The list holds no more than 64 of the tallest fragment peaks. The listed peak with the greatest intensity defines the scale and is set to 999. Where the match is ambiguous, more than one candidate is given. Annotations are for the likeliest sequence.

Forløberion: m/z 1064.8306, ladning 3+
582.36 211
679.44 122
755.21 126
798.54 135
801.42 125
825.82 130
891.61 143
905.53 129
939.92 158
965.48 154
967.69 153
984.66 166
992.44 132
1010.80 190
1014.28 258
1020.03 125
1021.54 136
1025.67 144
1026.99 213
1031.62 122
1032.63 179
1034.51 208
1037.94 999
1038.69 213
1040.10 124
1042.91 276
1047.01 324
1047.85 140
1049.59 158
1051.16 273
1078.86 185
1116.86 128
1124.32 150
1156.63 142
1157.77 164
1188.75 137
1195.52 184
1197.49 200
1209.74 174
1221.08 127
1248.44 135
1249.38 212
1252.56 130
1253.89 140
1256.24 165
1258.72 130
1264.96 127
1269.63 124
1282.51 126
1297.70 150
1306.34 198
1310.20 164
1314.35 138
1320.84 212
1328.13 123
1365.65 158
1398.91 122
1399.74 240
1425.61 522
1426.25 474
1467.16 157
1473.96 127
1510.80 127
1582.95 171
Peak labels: 582.36 [y6] | 798.54 [y8 +TD] | 1269.63 [y13] | 905.53 [y19 2+] | 1195.52 [b11] | 1252.56 [b12 +G] | 1306.34 [b26 2+] | 1425.61 [b29 2+ +PAA] | 679.44 [y7-H2O] | 1365.65 [b13-H2O]
Possible identities:
1) AFEGTDFAQLDGMLDGPSAAAISETDPAAPAR (0.90)
Mods: none | Chemical formula: C137H210N36O50S | Calculated mass: 3191.4717 Da | Precursor mass error: -0.5 ppm | Explained intensity: 16% | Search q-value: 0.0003 | From protein: Large ribosomal subunit protein uL10 (rplJ, A0A1M5ZS48) | Protein positions: 62-93 | Taxon: Butyrivibrio fibrisolvens | Residues whose order the peaks leave open: A1-D11, L14-A19, A20-E24, T25-D26, P27-A29, P30-R32

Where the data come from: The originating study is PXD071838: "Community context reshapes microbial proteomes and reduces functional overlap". Digestion was done with trypsin. Fragmentation used: CID. Fragments were measured at unit resolution, so match them within 0.5 m/z.